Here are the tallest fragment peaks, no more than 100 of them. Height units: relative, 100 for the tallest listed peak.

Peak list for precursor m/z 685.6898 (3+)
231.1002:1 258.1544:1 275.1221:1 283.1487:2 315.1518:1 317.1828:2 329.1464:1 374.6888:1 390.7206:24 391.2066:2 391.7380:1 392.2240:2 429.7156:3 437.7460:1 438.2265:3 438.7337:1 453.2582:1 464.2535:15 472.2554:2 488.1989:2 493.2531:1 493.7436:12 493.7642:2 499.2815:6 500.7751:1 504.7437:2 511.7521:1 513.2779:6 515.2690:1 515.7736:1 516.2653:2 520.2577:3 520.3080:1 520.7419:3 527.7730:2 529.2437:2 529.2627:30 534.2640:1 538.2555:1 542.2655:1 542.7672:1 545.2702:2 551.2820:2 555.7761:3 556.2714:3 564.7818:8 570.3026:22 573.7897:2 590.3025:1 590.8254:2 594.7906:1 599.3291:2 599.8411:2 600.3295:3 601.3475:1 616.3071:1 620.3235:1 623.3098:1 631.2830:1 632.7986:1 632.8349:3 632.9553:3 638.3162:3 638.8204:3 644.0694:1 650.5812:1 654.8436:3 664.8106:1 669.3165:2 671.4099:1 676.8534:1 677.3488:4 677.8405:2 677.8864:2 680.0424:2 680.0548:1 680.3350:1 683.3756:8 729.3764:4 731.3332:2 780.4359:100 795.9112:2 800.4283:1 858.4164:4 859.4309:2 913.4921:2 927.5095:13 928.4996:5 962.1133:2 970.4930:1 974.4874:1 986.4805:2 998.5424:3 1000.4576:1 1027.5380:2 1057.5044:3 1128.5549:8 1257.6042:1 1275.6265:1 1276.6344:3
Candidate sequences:
1. KQLETEEQAAFPLGGPSPR: firm, 99%
Monoisotopic mass: 2054.0433 Da; Mass error: +2.1 ppm; Explained intensity: 72%; Bonds covered: 11 of 18; Organism: Bos taurus
Matched peaks:
513.2779: y5
570.3026: y6
683.3756: y7
780.4359: y8
390.7206: y8 2+
927.5095: y9
464.2535: y9 2+
998.5424: y10
599.3291: y12 2+
499.2815: b4
600.3295: b5
729.3764: b6
858.4164: b7
429.7156: b7 2+
986.4805: b8
493.7436: b8 2+
1057.5044: b9
529.2627: b9 2+
1128.5549: b10
564.7818: b10 2+
1275.6265: b11
638.3162: b11 2+
654.8436: y13-H2O 2+
520.2577: b9-H2O 2+
520.7419: b9-NH3 2+
555.7761: b10-H2O 2+
556.2714: b10-NH3 2+
1257.6042: b11-H2O
677.8405: b12-H2O 2+
329.1464: internal EQA
488.1989: internal TEEQ
638.8204: b11 2+ iso1

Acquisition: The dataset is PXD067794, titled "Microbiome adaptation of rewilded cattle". Sampled organism(s): Bos taurus. Recorded for this sample: material: feces; setting: rewilded free-ranging herd, forest and coastal foraging; extract: microbial cell protein, in-gel tryptic digest. Cleavage enzyme: trypsin. MS used: timsTOF Pro.